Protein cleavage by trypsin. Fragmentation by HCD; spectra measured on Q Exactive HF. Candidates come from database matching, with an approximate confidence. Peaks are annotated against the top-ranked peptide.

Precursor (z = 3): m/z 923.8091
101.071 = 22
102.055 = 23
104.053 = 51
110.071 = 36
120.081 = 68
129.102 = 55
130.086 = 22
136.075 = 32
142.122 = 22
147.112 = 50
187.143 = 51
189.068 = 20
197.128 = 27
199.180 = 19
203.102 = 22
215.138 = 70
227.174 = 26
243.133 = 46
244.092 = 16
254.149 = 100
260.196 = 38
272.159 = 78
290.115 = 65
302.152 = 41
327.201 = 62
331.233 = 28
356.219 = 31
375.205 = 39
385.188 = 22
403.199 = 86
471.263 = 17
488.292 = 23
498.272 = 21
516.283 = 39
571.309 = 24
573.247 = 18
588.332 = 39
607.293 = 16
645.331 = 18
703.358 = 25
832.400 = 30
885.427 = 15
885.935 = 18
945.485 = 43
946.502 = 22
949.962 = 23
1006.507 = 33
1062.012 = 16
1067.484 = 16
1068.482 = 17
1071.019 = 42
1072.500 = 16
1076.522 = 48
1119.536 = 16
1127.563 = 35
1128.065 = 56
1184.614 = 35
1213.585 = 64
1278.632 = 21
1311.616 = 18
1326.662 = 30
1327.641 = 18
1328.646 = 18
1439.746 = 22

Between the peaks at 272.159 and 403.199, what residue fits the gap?
It works out to 131.040, which fits methionine (M) (residue mass 131.040).

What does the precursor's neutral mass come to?
By the relation M = (m/z − 1.00728) × 3, M is 2768.405 Da.

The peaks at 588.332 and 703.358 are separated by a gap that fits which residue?
The residue mass of aspartate (D) is 115.027, which matches the gap of 115.026.

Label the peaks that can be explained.
y1 at 147.112, y2 at 260.196, y3 at 331.233, y5 at 588.332, y6 at 703.358, y7 at 832.400, y8 at 945.485, y9 at 1076.522, y10 at 1213.585, y10++ at 607.293, y11 at 1326.662, y12 at 1439.746, y16++ at 949.962, y17++ at 1006.507, y18++ at 1071.019, y19++ at 1127.563, y23++ at 1328.646, b2 at 215.138, b3 at 272.159, b4 at 403.199, b5 at 516.283, y1-H2O at 129.102, y1-NH3 at 130.086, y5-NH3 at 571.309, y18-H2O++ at 1062.012, b2-H2O at 197.128, b3-H2O at 254.149, b4-H2O at 385.188, b5-H2O at 498.272, a2 at 187.143, a4 at 375.205, internal GM at 189.068, internal LL-CO at 199.180, internal LL at 227.174, internal LE at 243.133, internal EN at 244.092, internal TGM at 290.115, internal GML at 302.152, internal LLE at 356.219, Imm-Q at 101.071, Imm-E at 102.055, Imm-M at 104.053, Imm-H at 110.071, y19++ iso1 at 1128.065

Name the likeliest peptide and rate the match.
ITGMLLEIENSELLHMIEDQEALK (0.99)

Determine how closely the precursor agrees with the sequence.
Taking 923.8065 as the calculated m/z, the error equals +2.8 ppm.